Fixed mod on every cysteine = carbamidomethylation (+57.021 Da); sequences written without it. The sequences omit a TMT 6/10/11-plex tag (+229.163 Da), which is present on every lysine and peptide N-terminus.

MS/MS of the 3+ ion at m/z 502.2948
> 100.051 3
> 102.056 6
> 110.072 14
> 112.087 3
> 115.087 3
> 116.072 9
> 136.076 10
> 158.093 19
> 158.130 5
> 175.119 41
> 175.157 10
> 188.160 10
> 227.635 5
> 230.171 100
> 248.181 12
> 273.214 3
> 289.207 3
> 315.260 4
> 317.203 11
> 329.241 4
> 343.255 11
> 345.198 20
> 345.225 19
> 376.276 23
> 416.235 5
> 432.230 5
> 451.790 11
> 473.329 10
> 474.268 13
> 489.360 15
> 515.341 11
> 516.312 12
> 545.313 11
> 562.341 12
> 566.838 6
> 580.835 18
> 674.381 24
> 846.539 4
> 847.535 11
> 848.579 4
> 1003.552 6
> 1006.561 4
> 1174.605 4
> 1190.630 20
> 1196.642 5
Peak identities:
ion	m/z
y1	175.119
y3	345.225
y4	474.268
b1	345.198
b2	432.230
b3	545.313
b4(2+)	451.790
b5(2+)	516.312
b6(2+)	580.835
y1-NH3	158.093
a1	317.203
immonium E	102.056
immonium R-NH3	112.087
cleaved tag	230.171
Peptide: DSLKEELGR
P(correct): 99%
Competing matches: n/a
Mods: only the fixed ones | Precursor error: -2.4 ppm | Matched intensity: 52% | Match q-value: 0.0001 | Protein: Uncharacterized protein si:ch211-14a17.10 isoform X1 (si:ch211-14a17.10, A0AC58HQF3) | Position in protein: 1002-1010 | Species: Danio rerio | Precursor neutral mass: 1503.863 Da | Residues whose order the peaks leave open: L7-G8

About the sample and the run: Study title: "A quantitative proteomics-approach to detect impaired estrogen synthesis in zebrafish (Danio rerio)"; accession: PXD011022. The sample material stems from Danio rerio. Sample details: material: testis; time: 21 days exposure. The digestion used trypsin. Instrument used: Q Exactive.